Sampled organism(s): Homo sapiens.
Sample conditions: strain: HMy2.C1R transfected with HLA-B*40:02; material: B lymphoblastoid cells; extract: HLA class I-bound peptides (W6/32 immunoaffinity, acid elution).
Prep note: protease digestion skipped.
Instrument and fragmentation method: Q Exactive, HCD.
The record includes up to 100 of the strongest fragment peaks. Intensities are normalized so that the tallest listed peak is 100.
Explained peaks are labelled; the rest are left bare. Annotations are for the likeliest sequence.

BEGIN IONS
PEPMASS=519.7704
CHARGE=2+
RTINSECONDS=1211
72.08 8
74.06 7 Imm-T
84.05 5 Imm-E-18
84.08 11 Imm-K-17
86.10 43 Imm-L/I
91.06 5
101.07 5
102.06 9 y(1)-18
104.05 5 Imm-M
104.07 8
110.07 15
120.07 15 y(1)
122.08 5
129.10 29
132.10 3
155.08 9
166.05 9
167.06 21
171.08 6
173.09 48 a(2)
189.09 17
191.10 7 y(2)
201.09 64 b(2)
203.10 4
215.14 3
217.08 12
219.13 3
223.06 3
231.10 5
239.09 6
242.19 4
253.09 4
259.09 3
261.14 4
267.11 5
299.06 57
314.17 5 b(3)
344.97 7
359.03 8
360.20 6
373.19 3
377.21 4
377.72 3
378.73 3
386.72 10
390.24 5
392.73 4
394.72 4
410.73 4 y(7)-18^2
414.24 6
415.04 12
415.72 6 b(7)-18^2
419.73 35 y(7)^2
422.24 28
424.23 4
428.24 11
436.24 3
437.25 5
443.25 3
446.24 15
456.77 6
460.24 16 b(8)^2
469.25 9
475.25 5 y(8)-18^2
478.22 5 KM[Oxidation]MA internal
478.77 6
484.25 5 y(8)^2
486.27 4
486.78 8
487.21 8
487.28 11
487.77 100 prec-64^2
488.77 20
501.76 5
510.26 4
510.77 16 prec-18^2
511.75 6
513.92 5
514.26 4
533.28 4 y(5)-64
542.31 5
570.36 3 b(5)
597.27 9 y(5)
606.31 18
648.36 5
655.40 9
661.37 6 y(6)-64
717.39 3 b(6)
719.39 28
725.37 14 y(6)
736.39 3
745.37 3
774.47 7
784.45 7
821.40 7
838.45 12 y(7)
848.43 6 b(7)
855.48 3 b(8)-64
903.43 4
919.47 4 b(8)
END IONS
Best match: AEIKKM[Oxidation]MAT
Confidence in the match: more likely than not
Could also be: AEIKKMM[Oxidation]AT, less likely
The site of the modification is ambiguous.
Precursor neutral mass: 1037.526 Da